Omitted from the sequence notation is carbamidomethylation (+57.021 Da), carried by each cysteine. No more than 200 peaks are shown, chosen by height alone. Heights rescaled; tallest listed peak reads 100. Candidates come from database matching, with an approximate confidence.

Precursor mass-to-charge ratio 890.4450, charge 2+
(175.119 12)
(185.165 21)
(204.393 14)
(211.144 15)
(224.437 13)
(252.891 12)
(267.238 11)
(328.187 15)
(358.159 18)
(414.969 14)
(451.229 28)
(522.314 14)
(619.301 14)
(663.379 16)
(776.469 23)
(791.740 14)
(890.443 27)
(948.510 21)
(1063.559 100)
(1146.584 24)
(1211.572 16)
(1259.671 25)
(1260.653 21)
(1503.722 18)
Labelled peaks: y1 +R = 175.119, y3 +FE = 451.229, y5 +IV = 663.379, y6 +I = 776.469, y8 +GD = 948.510, y9 +D = 1063.559, b3 +VLD = 328.187, y10-CH4SO = 1146.584, y13-CH4SO = 1503.722, a2 = 185.165, prec^2 = 890.443, LDE internal = 358.159
What it could be:
1. VLDELM(ox)DGDIIVFER, probability 0.99
PTMs: oxidation on M6; Formula: C78H126N18O27S; Mass error: -0.3 ppm; Matched intensity: 64%; Bond coverage: 7 of 14; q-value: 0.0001; Precursor neutral mass: 1778.875 Da; Order taken from the database: V1-D3, E4-M6, G8-D9, I11-V12, F13-E14

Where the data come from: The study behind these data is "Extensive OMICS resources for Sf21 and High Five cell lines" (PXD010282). The study covers Spodoptera frugiperda and Trichoplusia ni. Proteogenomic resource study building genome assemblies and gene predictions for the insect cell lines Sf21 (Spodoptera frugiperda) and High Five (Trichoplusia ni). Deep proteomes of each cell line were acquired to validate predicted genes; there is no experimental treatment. Experimental condition: strain: High Five; material: cells; extract: tryptic peptides, high pH reversed-phase prefractionated; method: MaxQuant Andromeda peak list, HCD FTMS. Protease: trypsin. Fragment peaks have been charge-reduced to 1+ wherever their charge could be determined.